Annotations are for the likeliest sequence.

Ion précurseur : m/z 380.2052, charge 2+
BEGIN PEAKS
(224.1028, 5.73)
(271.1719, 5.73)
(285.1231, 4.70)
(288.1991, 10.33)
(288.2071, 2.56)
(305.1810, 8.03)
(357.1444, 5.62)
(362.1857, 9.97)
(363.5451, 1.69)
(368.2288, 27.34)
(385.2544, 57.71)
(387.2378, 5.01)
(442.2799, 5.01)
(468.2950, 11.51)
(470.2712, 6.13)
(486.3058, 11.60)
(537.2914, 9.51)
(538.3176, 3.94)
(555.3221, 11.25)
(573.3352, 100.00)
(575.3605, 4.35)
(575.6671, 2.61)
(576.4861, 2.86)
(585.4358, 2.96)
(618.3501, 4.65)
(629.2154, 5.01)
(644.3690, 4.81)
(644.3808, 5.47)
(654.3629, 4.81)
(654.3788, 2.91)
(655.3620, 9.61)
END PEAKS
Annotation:
m/z 573.34: y5
m/z 385.25: y3
m/z 368.23: y3-NH3
m/z 486.31: y4
m/z 468.30: y4-H2O
m/z 555.32: y5-H2O
m/z 288.20: y2
m/z 271.17: y2-NH3
m/z 357.14: b4-H2O
m/z 644.37: y6
Best match: DASTPLR, probability 0.99
Modifications: none
Precursor error: +4.7 ppm
From protein: DNA-directed RNA polymerase II subunit RPB2 (RPB2, P08518)
Protein positions: 936-942
Residues whose order the peaks leave open: L6-R7

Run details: Species of origin: Saccharomyces cerevisiae. Experimental condition: material: purified pol II–Prp40 FF4-6 complex; extract: size-exclusion enriched crosslinked peptides. Digestion protease: trypsin. Which instrument? timsTOF SCP.